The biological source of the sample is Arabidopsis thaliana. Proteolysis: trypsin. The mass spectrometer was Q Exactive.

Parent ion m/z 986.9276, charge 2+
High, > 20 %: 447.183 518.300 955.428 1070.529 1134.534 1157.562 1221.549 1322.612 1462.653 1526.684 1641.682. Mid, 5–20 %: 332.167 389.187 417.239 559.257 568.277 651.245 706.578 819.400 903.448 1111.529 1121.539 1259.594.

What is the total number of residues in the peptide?
17 residues long.

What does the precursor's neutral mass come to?
1971.841 Da, obtained as 2 × (m/z − 1.00728).

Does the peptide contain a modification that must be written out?
Yes. Present: oxidation on M6 and oxidation on M11.

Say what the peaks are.
b3	332.167
y3	417.239
b4	447.183
y4	518.300
y9-NH3++	559.257
b6	651.245
y6	819.400
y9-CH4SO	1070.529
y9	1134.534
y10-CH4SO	1157.562
y10	1221.549
y11	1322.612
y13	1526.684
y14	1641.682

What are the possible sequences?
SPFDGM(ox)TSPAM(ox)WDTLER
Confidence: almost certain, 99%
Alternative assignments: none in contention

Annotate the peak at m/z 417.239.
The signal at m/z 417.239 corresponds to y3, namely the last 3 residues (LER), charge 1+.

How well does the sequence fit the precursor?
Theoretical m/z = 986.9244, thus error = +3.2 ppm.

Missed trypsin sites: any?
It has none.